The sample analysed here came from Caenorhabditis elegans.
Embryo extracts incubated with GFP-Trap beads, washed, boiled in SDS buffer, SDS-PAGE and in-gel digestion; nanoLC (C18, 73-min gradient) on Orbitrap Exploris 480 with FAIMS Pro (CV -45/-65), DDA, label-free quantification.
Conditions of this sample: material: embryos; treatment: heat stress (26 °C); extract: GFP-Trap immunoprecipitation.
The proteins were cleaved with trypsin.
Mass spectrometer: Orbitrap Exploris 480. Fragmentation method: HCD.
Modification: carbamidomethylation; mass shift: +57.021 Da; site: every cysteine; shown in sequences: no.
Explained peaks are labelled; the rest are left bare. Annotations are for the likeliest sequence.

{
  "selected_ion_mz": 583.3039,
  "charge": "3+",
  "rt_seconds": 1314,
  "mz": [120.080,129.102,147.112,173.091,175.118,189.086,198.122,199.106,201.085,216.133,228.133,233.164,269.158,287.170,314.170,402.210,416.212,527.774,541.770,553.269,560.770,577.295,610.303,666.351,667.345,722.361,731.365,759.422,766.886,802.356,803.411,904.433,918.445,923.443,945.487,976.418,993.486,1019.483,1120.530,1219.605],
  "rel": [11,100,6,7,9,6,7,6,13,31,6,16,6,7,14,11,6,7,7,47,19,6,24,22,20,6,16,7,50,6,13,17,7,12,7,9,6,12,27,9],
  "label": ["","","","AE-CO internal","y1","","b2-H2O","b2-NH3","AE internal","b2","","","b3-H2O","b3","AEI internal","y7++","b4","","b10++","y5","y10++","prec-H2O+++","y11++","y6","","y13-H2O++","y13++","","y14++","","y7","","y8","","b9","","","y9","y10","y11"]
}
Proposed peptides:
- SKAEIVTTDHIGSAYR (99%)
Modified residues: none; Molecular formula: C75H122N22O26; Theoretical neutral mass: 1746.8901 Da; Explained intensity: 63%; Bond coverage: 11 of 15; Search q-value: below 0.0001; Species: Caenorhabditis elegans; Observed mass: 1746.890 Da; Order taken from the database: S1-K2, G12-Y15